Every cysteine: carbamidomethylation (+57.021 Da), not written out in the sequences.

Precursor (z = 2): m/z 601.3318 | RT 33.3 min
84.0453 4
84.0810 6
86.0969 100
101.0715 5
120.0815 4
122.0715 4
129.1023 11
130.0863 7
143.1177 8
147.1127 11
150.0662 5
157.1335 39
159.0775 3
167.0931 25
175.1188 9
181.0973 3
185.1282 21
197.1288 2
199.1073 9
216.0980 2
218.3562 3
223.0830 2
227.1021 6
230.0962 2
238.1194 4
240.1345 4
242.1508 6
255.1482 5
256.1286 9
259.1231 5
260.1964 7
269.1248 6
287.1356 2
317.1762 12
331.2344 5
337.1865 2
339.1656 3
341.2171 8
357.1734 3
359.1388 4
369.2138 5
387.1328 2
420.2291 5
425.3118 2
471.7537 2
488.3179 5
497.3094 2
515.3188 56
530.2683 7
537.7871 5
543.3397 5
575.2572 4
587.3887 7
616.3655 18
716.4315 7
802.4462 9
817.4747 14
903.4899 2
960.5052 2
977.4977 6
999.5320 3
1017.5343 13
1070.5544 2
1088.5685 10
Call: IAGGTWTPSALK - confident
Modifications: none | Elemental formula: C55H88N14O16 | Protein match: Collagen alpha-2(VI) chain (Col6a2, Q02788) | Observed mass: 1200.649 Da | Specificity: one end was not made by the enzyme | Stretches of unproven order: P8-S9
Annotation: {"86.0969": "immonium L/I", "515.3188": "y5", "157.1335": "a2", "185.1282": "b2", "616.3655": "y6", "1017.5343": "y10", "129.1023": "y1-H2O", "147.1127": "y1", "1088.5685": "y11", "802.4462": "y7", "256.1286": "int PSA", "199.1073": "int TP", "130.0863": "y1-NH3", "260.1964": "y2", "242.1508": "b3", "84.0810": "immonium K-NH3", "331.2344": "y3", "369.2138": "int PSAL", "238.1194": "int PSA-H2O", "181.0973": "int TP-H2O", "357.1734": "int TPSA", "999.5320": "y10-H2O", "159.0775": "int GT", "960.5052": "y9", "471.7537": "y9-H2O++", "497.3094": "y5-H2O", "1070.5544": "y11-H2O", "287.1356": "int AGGT", "903.4899": "y8", "216.0980": "int GGT"}

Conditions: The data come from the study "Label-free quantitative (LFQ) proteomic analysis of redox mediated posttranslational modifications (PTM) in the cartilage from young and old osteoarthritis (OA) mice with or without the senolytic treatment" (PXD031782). Taxonomy: Mus musculus. Experimental condition: strain: C57BL/6; material: knee joint cartilage; health: osteoarthritis (anterior cruciate ligament transection). Protein cleavage by trypsin. Recorded on Q Exactive HF.